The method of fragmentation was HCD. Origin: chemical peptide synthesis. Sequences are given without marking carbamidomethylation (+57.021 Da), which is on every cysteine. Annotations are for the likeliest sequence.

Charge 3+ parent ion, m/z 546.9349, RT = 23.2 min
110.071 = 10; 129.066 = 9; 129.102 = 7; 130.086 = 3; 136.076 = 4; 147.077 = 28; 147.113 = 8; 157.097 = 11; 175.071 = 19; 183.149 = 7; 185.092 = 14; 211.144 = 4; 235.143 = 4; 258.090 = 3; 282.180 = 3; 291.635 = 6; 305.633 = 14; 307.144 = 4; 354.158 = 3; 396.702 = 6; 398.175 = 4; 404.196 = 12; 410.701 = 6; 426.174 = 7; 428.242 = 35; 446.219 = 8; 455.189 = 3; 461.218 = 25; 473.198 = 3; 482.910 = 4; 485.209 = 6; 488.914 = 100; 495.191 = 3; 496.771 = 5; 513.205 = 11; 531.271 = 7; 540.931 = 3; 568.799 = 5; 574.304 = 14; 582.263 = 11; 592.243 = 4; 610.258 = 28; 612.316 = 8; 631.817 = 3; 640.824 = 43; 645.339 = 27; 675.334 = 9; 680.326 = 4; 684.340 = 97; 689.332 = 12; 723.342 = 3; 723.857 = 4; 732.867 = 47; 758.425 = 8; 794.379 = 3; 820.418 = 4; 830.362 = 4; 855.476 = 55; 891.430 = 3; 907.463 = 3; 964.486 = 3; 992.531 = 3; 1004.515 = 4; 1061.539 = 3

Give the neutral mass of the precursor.
That works out to 1637.783 Da: (m/z − 1.00728) × 3.

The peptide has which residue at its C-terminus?
K, that is, lysine.

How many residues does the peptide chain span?
It contains 17 residues.

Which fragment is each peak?
147.113 = y1+, 307.144 = y2+, 404.196 = y3+, 461.218 = y4+, 574.304 = y5+, 645.339 = y6+, 758.425 = y7+, 855.476 = y8+, 428.242 = y8++, 992.531 = y9+, 496.771 = y9++, 568.799 = y11++, 612.316 = y12++, 640.824 = y13++, 684.340 = y14++, 732.867 = y15++, 488.914 = y15+++, 175.071 = b2+, 129.102 = y1-H2O+, 130.086 = y1-NH3+, 631.817 = y13-H2O++, 675.334 = y14-H2O++, 723.857 = y15-H2O++, 147.077 = a2+, 540.931 = p-H2O+++, 157.097 = int SP-CO, 183.149 = int PL-CO, 185.092 = int SP, 211.144 = int PL, 258.090 = int PC, 282.180 = int PLA, 473.198 = int PSGSSG, 110.071 = immonium H

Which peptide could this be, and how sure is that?
SSPSGSSGHPLALGPCK
ID confidence: 99%